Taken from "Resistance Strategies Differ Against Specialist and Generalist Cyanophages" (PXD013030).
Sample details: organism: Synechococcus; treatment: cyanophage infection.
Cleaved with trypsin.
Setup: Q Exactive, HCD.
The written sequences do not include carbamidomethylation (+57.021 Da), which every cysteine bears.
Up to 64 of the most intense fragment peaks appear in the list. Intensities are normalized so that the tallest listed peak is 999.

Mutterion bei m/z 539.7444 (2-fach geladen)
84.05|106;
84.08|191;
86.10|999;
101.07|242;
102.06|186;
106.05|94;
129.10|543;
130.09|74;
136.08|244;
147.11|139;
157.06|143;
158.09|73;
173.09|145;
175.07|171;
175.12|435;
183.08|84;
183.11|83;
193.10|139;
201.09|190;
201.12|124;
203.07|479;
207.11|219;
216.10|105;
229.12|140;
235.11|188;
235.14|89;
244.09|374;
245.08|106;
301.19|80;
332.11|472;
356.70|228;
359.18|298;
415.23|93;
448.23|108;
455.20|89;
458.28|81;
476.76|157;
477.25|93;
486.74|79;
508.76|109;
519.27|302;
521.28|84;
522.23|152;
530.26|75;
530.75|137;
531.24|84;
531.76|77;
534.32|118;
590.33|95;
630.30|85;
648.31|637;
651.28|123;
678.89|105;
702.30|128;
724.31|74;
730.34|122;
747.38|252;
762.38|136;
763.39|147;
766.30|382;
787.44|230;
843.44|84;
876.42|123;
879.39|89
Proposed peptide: SDEVEAAW[+15.9949]R
Estimated probability: 75%
Competing matches: none
Neutral mass: 1077.474 Da
Annotated peaks:
84.05|106 [immonium E-H2O];
84.08|191 [none];
86.10|999 [none];
101.07|242 [none];
102.06|186 [immonium E];
106.05|94 [none];
129.10|543 [none];
130.09|74 [none];
136.08|244 [none];
147.11|139 [none];
157.06|143 [none];
158.09|73 [y1-NH3];
173.09|145 [none];
175.07|171 [a2];
175.12|435 [y1];
183.08|84 [none];
183.11|83 [none];
193.10|139 [none];
201.09|190 [none];
201.12|124 [none];
203.07|479 [b2];
207.11|219 [none];
216.10|105 [none];
229.12|140 [none];
235.11|188 [none];
235.14|89 [none];
244.09|374 [none];
245.08|106 [none];
301.19|80 [none];
332.11|472 [b3];
356.70|228 [none];
359.18|298 [y2-H2O];
415.23|93 [none];
448.23|108 [y3];
455.20|89 [none];
458.28|81 [none];
476.76|157 [none];
477.25|93 [none];
486.74|79 [none];
508.76|109 [none];
519.27|302 [y4];
521.28|84 [none];
522.23|152 [none];
530.26|75 [none];
530.75|137 [none];
531.24|84 [none];
531.76|77 [none];
534.32|118 [none];
590.33|95 [none];
630.30|85 [y5-H2O];
648.31|637 [y5];
651.28|123 [none];
678.89|105 [none];
702.30|128 [none];
724.31|74 [none];
730.34|122 [none];
747.38|252 [y6];
762.38|136 [none];
763.39|147 [none];
766.30|382 [none];
787.44|230 [none];
843.44|84 [none];
876.42|123 [y7];
879.39|89 [none]